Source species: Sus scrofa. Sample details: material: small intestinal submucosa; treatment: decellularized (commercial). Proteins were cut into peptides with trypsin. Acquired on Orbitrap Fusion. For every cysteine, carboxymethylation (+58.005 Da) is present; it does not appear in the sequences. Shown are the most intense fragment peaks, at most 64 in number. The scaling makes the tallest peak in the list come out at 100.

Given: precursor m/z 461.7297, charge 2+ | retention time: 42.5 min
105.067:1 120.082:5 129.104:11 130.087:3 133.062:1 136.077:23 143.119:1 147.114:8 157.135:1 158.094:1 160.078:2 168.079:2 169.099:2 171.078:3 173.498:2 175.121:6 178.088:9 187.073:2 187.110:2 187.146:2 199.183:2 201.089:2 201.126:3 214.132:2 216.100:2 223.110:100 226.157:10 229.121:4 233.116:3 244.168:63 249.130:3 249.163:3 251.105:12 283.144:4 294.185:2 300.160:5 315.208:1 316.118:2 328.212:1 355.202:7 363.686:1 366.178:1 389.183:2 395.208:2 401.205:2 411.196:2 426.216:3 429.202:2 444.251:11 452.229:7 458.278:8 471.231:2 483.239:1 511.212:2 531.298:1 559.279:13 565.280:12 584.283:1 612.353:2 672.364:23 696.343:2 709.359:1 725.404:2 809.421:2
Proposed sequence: SYLDAEPK
Reliability: 0.99
Modified residues: none
Elemental formula: C41H63N9O15
Monoisotopic mass: 921.4444 Da
Explained intensity: 71%
Cleavages seen: 5 of 7
Neutral mass: 921.445 Da
Stretches of unproven order: S1-Y2, A5-E6
Peak annotations:
  129.10 y1-H2O
  130.09 y1-NH3
  136.08 immonium Y
  147.11 y1
  187.07 DA internal
  201.09 AE internal
  201.13 LD-CO internal
  223.11 a2
  226.16 y2-H2O
  229.12 LD internal
  244.17 y2
  251.11 b2
  300.16 LDA internal
  316.12 DAE internal
  355.20 y3-H2O
  429.20 LDAE internal
  444.25 y4
  559.28 y5
  672.36 y6